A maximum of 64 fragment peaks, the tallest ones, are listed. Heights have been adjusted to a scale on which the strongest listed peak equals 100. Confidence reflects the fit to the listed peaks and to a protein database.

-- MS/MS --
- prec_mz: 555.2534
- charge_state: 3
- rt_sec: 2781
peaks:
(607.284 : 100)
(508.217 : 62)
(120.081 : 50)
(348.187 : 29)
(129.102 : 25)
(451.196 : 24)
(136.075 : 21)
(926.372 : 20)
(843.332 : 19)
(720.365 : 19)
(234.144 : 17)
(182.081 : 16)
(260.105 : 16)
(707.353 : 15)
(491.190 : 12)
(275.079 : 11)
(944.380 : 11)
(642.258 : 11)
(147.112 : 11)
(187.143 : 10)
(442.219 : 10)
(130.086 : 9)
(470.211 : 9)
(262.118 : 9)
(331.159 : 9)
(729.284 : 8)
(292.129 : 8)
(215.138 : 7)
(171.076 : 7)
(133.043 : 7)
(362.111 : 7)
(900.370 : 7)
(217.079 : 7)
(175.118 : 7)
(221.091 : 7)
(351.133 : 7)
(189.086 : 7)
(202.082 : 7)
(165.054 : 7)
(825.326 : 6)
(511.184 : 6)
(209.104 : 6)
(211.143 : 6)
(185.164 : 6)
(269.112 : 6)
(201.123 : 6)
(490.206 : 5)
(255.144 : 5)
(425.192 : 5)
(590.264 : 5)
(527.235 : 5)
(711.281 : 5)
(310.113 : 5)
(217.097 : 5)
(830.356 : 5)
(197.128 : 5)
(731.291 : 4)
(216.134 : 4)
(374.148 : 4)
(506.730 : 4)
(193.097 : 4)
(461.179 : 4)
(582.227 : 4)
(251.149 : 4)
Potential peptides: {"FNAHGDSNTIVC(+57.02)NSK": "99%"}
Elemental formula: C68H106N22O25S
Calculated mass: 1662.7420 Da
Matched intensity: 73%
From protein: Galectin (lgals2b, A0AB32TSX7)
Protein's organism: Danio rerio
Neutral mass: 1662.738 Da
What each peak is: immonium F (120.08) | y1-H2O (129.10) | y1-NH3 (130.09) | immonium C(cam) (133.04) | y1 (147.11) | int TI-CO (187.14) | int TI-H2O (197.13) | int SN (202.08) | int AH (209.10) | int TI (215.14) | y2-H2O (216.13) | y2 (234.14) | int VC(+57.02) (260.11) | b2 (262.12) | int C(+57.02)N (275.08) | int HGD (310.11) | y3-NH3 (331.16) | y3 (348.19) | int C(+57.02)NS (362.11) | int VC(+57.02)N (374.15) | a4 (442.22) | int VC(+57.02)NS (461.18) | b4 (470.21) | y4-H2O (490.21) | y4-NH3 (491.19) | y4 (508.22) | b5 (527.24) | y5-NH3 (590.26) | y5 (607.28) | b6 (642.26) | b7-H2O (711.28) | y6 (720.37) | b7 (729.28) | b8-H2O (825.33) | b8 (843.33) | b9-H2O (926.37) | b9 (944.38)

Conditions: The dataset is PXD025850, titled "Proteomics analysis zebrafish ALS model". Source organism: Danio rerio. Protease for the digest: trypsin. Mass spectrometer used: Q Exactive.